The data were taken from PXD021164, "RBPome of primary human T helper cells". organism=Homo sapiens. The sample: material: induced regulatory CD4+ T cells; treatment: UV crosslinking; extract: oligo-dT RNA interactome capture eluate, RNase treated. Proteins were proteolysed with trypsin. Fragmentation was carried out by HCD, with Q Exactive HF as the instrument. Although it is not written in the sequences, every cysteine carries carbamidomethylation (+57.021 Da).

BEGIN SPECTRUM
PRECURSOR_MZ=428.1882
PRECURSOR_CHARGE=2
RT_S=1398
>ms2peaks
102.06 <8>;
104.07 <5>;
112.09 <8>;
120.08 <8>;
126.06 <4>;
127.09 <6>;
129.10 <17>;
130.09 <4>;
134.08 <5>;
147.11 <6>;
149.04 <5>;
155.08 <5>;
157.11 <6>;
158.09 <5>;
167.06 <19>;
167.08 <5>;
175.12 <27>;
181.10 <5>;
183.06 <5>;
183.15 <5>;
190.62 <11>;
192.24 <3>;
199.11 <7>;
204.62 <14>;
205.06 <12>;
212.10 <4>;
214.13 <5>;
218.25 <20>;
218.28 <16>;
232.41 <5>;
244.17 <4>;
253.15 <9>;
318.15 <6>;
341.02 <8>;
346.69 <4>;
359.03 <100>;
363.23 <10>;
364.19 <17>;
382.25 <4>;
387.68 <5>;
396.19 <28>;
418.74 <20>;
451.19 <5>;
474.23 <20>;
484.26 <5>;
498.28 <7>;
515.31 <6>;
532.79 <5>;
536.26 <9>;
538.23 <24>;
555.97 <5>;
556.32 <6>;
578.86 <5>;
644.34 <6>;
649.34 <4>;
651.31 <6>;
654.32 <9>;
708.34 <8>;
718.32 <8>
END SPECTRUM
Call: M[Oxidation]GLSM[Oxidation]ER
Estimated confidence: 99%
Monoisotopic mass: 854.3626 Da
Share of listed intensity explained: 28%
Bonds covered: 5 of 6
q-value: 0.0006
From protein: Heterogeneous nuclear ribonucleoprotein M (HNRNPM, P52272)
Position in protein: 525-531
Species: Homo sapiens
Neutral mass: 854.362 Da
Peak assignments:
- immonium E, 102.06
- immonium R-17, 112.09
- y1-18, 157.11
- y1-17, 158.09
- y1, 175.12
- b2, 205.06
- b3, 318.15
- p-64^2, 396.19
- y3, 451.19
- y4-64, 474.23
- y4, 538.23
- y6-64, 644.34
- y5, 651.31
- y6, 708.34